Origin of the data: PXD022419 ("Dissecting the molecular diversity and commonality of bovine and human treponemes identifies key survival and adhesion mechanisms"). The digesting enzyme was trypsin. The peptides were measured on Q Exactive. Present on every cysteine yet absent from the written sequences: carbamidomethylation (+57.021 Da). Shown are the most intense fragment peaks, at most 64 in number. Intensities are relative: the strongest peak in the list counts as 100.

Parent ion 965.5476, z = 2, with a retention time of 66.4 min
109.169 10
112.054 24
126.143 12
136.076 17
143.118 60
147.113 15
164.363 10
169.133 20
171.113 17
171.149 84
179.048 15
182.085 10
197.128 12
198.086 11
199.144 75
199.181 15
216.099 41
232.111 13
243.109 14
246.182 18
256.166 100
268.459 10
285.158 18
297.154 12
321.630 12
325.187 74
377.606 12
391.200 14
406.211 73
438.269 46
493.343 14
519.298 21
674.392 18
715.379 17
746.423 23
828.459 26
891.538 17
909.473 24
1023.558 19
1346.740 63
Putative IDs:
  VVGINTPVQLYNIICVK, probability 99%
Molecular formula: C88H148N22O24S
Mass error: +2.5 ppm
Explained intensity: 76%
Cleavages seen: 9 of 16
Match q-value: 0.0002
From protein: Adenylate/guanylate cyclase catalytic (TPE_1197, S5ZM77)
Assignments: 136.076 = Y immonium; 143.118 = GI-CO internal; 147.113 = y1; 169.133 = PV-CO internal; 171.113 = GI internal; 171.149 = a2; 197.128 = PV internal; 198.086 = NT-H2O internal; 199.144 = b2; 216.099 = NT internal; 246.182 = y2; 256.166 = b3; 285.158 = GIN internal; 325.187 = PVQ internal; 391.200 = LYN internal; 406.211 = y3; 438.269 = PVQL internal; 519.298 = y4; 715.379 = PVQLYN internal; 746.423 = y6; 909.473 = y7; 1346.740 = y11